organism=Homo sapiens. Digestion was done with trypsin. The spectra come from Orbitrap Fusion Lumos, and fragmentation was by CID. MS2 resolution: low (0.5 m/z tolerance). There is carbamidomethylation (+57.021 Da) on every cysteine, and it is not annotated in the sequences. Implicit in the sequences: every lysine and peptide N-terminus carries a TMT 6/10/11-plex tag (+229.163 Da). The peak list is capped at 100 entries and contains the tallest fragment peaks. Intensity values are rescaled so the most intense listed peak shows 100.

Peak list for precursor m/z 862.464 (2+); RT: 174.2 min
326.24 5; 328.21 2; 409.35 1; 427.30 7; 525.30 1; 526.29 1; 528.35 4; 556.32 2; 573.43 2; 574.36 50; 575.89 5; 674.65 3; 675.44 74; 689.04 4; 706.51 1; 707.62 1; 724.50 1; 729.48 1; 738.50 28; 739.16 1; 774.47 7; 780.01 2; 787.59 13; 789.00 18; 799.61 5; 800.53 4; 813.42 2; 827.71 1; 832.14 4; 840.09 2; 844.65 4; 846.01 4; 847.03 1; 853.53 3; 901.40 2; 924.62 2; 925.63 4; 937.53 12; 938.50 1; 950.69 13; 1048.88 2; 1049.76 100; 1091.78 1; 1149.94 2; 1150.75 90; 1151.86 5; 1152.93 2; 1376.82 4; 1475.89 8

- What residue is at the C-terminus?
  Glutamate, E.

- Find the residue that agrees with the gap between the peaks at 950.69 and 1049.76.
  With a residue mass of 99.07, valine (V) matches the gap of 99.07.

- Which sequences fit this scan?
  ETLTLYVTPEVTE [0.99]

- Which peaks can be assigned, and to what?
  573.43 [b3], 574.36 [y5], 675.44 [y6], 774.47 [y7], 787.59 [b5], 853.53 [prec-H2O²⁺], 937.53 [y8], 938.50 [y8 13C], 950.69 [b6], 1049.76 [b7], 1150.75 [b8], 1151.86 [b8 13C], 1376.82 [b10], 1475.89 [b11]

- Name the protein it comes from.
  Serine protease HTRA2, mitochondrial (HTRA2, O43464), residues 446 to 458.

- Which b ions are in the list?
  b3, b5, b6, b7, b8, b10 and b11.

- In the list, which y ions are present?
  y5, y6, y7 and y8.

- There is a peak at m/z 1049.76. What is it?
  That peak, m/z 1049.76, is b7: the first 7 residues (ETLTLYV), charge 1+.